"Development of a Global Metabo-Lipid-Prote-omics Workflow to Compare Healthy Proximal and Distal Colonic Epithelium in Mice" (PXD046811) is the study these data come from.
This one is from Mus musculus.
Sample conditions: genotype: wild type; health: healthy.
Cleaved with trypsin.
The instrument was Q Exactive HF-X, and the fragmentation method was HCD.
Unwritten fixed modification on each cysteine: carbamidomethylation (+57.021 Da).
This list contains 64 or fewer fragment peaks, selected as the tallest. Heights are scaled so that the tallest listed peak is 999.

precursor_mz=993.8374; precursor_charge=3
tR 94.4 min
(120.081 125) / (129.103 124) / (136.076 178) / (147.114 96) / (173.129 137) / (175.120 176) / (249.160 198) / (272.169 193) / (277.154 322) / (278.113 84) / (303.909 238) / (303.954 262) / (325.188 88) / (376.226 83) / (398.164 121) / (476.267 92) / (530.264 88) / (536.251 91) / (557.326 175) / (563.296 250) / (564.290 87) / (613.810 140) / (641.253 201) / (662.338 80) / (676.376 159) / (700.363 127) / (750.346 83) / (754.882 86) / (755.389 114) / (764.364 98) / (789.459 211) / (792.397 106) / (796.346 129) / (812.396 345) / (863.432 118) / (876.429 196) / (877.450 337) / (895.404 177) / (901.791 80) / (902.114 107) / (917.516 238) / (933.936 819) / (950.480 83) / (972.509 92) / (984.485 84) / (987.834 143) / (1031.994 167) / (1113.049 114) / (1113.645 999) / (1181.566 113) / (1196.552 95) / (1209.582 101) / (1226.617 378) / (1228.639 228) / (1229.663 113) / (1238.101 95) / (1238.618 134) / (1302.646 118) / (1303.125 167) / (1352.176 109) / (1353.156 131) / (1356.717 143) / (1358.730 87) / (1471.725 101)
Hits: {"LYVELHRGEEPGQDQDPVQLLSGFPR": "high"}
PTMs: none
Precursor error: +0.6 ppm
Intensity explained: 69%
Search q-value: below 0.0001
From protein: UBX domain-containing protein 1 (Ubxn1, Q922Y1)
Taxon: Mus musculus
Measured neutral mass: 2978.490 Da
Peak annotations: {"y1": 175.120, "y2": 272.169, "y4": 476.267, "y5": 563.296, "y6": 676.376, "y7": 789.459, "y8": 917.516, "y10": 1113.645, "y10 2+": 557.326, "y12": 1356.717, "y13": 1471.725, "y16 2+": 877.450, "y20 2+": 1113.049, "y21 2+": 1181.566, "y22 2+": 1238.101, "y23 2+": 1302.646, "y24 2+": 1352.176, "y24 3+": 901.791, "b2": 277.154, "b3": 376.226, "b10": 1226.617, "b10 2+": 613.810, "b11 2+": 662.338, "b13 2+": 754.882, "b14 2+": 812.396, "b15 2+": 876.429, "b16 2+": 933.936, "b18 2+": 1031.994, "b10-NH3": 1209.582, "a2": 249.160, "prec-H2O 3+": 987.834, "PVQ internal": 325.188, "PGQD internal": 398.164, "PGQDQD internal": 641.253, "imm F": 120.081, "imm Y": 136.076, "b13 2+ isotope": 755.389}